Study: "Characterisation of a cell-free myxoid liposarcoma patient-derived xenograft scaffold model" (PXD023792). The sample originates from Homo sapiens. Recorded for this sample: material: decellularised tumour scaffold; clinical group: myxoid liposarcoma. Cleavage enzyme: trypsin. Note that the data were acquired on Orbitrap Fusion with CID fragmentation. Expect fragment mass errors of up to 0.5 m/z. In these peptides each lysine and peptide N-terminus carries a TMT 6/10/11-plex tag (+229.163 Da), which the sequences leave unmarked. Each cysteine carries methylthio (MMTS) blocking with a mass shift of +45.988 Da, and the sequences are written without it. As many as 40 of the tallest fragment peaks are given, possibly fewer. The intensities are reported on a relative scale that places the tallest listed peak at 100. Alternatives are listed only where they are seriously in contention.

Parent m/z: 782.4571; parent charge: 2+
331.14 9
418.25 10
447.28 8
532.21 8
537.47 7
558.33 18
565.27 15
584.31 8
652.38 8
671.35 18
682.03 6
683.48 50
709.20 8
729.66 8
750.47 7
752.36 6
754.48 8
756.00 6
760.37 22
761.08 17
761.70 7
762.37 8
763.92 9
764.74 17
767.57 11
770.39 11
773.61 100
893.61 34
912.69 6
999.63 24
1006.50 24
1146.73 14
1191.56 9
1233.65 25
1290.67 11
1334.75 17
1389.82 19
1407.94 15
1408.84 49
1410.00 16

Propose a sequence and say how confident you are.
TSFSQILGQVVR
Conf.: 99%

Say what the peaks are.
558.33 y5+; 671.35 y6+; 912.69 y8+; 999.63 y9+; 1146.73 y10+; 1233.65 y11+; 331.14 b1+; 418.25 b2+; 565.27 b3+; 652.38 b4+; 893.61 b6+; 1006.50 b7+; 1191.56 b9+; 1290.67 b10+; 1389.82 b11+; 762.37 b5-H2O+; 537.47 a3+; 752.36 a5+; 773.61 precursor-H2O++

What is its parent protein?
GPI inositol-deacylase (PGAP1, Q75T13), residues 581 to 592.

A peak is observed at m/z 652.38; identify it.
The peak at m/z 652.38 is assigned to b4+, which represents the first 4 residues (TSFS), charge 1+.

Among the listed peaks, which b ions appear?
b1, b2, b3, b4, b6, b7, b9, b10 and b11.

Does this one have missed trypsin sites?
No site was missed.